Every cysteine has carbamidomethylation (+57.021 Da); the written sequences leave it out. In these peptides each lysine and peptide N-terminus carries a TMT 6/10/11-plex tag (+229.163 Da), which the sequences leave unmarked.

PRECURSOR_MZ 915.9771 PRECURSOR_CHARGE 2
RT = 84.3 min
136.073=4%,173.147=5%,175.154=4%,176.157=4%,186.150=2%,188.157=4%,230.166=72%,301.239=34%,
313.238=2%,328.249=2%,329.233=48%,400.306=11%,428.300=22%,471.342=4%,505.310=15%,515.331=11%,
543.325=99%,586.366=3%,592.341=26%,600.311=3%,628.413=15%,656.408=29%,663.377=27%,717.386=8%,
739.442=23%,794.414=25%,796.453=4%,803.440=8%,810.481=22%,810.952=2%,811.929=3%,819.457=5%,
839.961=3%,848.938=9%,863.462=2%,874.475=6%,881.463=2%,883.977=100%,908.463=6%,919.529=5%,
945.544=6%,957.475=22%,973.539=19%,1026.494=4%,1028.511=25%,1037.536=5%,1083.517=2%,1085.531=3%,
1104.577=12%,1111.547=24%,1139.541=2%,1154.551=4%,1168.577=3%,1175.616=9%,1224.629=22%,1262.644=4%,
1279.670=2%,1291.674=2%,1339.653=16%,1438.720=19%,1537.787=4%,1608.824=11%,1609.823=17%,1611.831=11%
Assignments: 883.977 = precursor-CH4SO++, 543.325 = b(3)+, 230.166 = whole tag, 329.233 = b(1)+, 301.239 = a(1)+, 656.408 = b(4)+, 663.377 = y(4)+, 592.341 = y(3)+, 794.414 = y(5)+, 1028.511 = y(7)+, 1111.547 = y(8)-CH4SO+, 739.442 = b(5)-CH4SO+, 428.300 = b(2)+, 1224.629 = y(9)-CH4SO+, 957.475 = y(6)+, 810.481 = b(6)-CH4SO+, 973.539 = b(7)-CH4SO+, 1438.720 = y(11)-CH4SO+, 1339.653 = y(10)-CH4SO+, 628.413 = a(4)+, 505.310 = y(2)+, 1104.577 = b(8)-CH4SO+, 515.331 = a(3)+, 400.306 = a(2)+, 1175.616 = b(9)-CH4SO+, 803.440 = b(5)+, 874.475 = b(6)+, 1037.536 = b(7)+, 1262.644 = b(10)-CH4SO+, 136.073 = Y immonium, 1168.577 = b(8)+
Match: VVDLM(+15.99)AYMASKE
ID confidence: 99%
Not ruled out: nothing close
Chemical formula: C75[13C]8H137N15[15N]2O24S2 | Calculated monoisotopic mass: 1829.9673 Da | Precursor mass error: -15.1 ppm | Backbone bonds with an ion: 10 of 11 | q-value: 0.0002 | Neutral mass: 1829.940 Da | Residues whose order the peaks leave open: K11-E12

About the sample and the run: Organism of origin: Mus musculus. For digestion, trypsin was used. Spectra from Orbitrap Exploris 240, fragmentation method HCD.